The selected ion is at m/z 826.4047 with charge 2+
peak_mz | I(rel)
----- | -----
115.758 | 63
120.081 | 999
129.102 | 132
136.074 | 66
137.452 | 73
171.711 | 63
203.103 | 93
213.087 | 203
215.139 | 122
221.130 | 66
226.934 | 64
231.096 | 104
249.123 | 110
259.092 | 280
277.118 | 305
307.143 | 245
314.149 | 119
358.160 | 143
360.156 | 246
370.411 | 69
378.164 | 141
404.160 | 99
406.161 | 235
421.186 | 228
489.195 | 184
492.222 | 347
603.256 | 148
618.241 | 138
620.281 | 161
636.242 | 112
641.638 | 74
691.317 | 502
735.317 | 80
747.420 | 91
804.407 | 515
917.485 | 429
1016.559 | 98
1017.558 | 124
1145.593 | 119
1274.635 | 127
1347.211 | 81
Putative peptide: ETFEEVILAQANC(cam)K (prob. 0.99)
PTMs: carbamidomethylation on C13
Chemical formula: C71H114N18O25S
Error: +1.5 ppm
Intensity explained: 88%
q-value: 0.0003
Observed mass: 1650.795 Da
Order taken from the database: E1-T2, C13-K14
Fragment ions:
ion	m/z
immonium F	120.08
y7	804.41
y6	691.32
y8	917.49
y4	492.22
internal FE	277.12
internal EE	259.09
b3-H2O	360.16
y2	307.14
internal FEE	406.16
y3	421.19
b2-H2O	213.09
b4-H2O	489.20
y5	620.28
y5-NH3	603.26
internal EEV	358.16
b3	378.16
b5-H2O	618.24
y1-H2O	129.10
y11	1274.64
y9 isotope	1017.56
y10	1145.59
b5	636.24
internal TF	249.12
b2	231.10
y3-NH3	404.16
y9	1016.56
a2	203.10
b6	735.32
internal TF-CO	221.13

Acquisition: The sample was obtained from Plasmodium falciparum 3D7. Sample conditions: material: asexual blood-stage parasites (saponin-isolated); genotype: PfCullin-2-cDDHA knock-in (HA-tagged); treatment: bait PfCullin-2-HA; extract: anti-HA immunoprecipitate. Protease: trypsin. These are HCD spectra acquired on Q Exactive HF.